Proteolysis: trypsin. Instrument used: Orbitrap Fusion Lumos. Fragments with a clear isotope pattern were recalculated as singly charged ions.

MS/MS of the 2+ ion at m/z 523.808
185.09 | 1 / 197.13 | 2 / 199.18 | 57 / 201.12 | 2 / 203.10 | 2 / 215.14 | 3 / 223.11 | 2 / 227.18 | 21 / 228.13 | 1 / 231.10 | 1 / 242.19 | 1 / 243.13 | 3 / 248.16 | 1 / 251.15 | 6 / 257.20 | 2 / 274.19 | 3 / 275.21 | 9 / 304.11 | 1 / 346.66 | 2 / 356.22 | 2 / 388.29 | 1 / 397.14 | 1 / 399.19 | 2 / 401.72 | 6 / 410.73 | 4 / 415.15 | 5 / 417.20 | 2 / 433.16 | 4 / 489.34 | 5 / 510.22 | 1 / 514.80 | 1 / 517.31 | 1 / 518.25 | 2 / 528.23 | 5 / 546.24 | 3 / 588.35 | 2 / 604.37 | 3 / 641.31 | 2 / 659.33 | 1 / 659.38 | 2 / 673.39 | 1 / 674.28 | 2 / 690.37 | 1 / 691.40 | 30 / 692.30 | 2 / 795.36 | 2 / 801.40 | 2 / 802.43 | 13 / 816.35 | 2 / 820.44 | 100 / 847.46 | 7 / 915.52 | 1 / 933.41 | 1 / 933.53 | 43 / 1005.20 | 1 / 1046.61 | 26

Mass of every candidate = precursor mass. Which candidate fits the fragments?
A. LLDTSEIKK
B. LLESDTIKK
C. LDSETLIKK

The peptide is LLESDTIKK (B). Matched b and y ions by option: 8 for A, 11 for B and 5 for C.

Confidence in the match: almost certain, 99%
Explained peaks: TI-H2O internal 197.13 | a(2) 199.18 | TI internal 215.14 | b(2) 227.18 | IK internal 242.19 | LE internal 243.13 | y(2)-H2O 257.20 | y(2) 275.21 | SDT internal 304.11 | b(3) 356.22 | y(3) 388.29 | y(7)-H2O++ 401.72 | y(7)++ 410.73 | SDTI internal 417.20 | ESDT internal 433.16 | y(4) 489.34 | parent-H2O++ 514.80 | y(5) 604.37 | b(6)-H2O 641.31 | b(6) 659.33 | y(6)-H2O 673.39 | y(6) 691.40 | y(7)-H2O 802.43 | y(7) 820.44 | y(8)-H2O 915.52 | y(8) 933.53 | parent 1046.61